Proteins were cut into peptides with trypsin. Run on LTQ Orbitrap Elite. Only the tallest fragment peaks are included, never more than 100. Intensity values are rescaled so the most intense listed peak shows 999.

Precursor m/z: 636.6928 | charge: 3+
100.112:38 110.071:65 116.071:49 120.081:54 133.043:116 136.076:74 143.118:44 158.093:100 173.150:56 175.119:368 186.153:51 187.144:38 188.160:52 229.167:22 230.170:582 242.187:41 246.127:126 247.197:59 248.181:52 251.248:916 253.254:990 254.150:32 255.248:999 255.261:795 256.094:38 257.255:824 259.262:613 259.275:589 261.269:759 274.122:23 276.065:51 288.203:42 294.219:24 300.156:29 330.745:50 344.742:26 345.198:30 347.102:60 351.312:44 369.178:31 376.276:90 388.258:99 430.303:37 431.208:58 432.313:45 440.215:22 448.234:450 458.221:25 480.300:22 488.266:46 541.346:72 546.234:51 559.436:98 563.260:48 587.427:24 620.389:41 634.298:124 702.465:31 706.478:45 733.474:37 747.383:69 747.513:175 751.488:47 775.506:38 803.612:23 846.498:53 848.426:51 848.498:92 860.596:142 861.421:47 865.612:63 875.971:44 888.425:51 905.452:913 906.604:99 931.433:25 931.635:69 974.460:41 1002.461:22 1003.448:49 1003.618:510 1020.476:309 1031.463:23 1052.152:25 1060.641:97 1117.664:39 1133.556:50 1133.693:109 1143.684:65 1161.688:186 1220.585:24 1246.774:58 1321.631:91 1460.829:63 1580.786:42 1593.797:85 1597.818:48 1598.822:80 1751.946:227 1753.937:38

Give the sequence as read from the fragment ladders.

The precursor at m/z 636.6928 with charge 3+ has a neutral mass of 1907.057 Da.

The y series goes from the C-terminus, and its starting value is water plus a proton (19.018):
y1 175.119: +156.101 = R
y2 288.203: +113.084 = L/I
y3 448.234: +160.031 = C(+57.02)
y4 563.260: +115.026 = D
y5 634.298: +71.038 = A
y6 747.383: +113.085 = L/I
y7 848.426: +101.043 = T
y8 905.452: +57.026 = G
y9 1020.476: +115.024 = a gap consistent with D
y10 1133.556: +113.080 = L/I
y11 1220.585: +87.029 = S
y12 1321.631: +101.046 = T
What is left from the last y ion to MH+: 586.43 = K(+229.16) with the terminal +229.16

b ladder, read from the N-terminal end, beginning with a proton (1.007):
b1 587.427: +586.420 = K(+229.16) with the terminal +229.16
b3 775.506: +188.079 = possibly G + M, or S + T
b5 1003.618: +228.112 = possibly D + L/I, or E + V, or M + P
b6 1060.641: +57.023 = G
b7 1161.688: +101.047 = T
b? 1460.829: +299.141 = a gap, not read here
How far from the last b ion to MH+ minus water? 429.22 = a gap, not read here

That gives (+229.16)-K(+229.16)TSL{115.024}GTLADC(+57.02)LR; these steps do not settle the rest. L = Leu or Ile.

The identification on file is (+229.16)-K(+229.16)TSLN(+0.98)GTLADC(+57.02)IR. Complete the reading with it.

N(+0.98) accounts for the 115.024 gap (calc. 115.027).
The peptide's calculated mass is 1907.055 Da.

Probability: 0.99
Ions assigned: y8 (905.45) | intact tag (230.17) | b5 (1003.62) | y3 (448.23) | y1 (175.12) | y9 (1020.48) | b7 (1161.69) | a3 (747.51) | y5 (634.30) | immonium C(cam) (133.04) | a7 (1133.69) | y1-NH3 (158.09) | b3++ (388.26) | a1 (559.44) | b6 (1060.64) | y12 (1321.63) | y6 (747.38) | b7-H2O (1143.68) | b10 (1460.83) | ADC(+57.02) internal (347.10) | y3-NH3 (431.21) | y4-NH3 (546.23) | y7 (848.43) | y8-NH3 (888.43) | y10 (1133.56) | y9-NH3 (1003.45) | y4 (563.26) | y2 (288.20) | b3 (775.51) | LAD internal (300.16) | b2++ (344.74) | b1 (587.43) | y11 (1220.59) | b1++ (294.22) | y9-H2O (1002.46)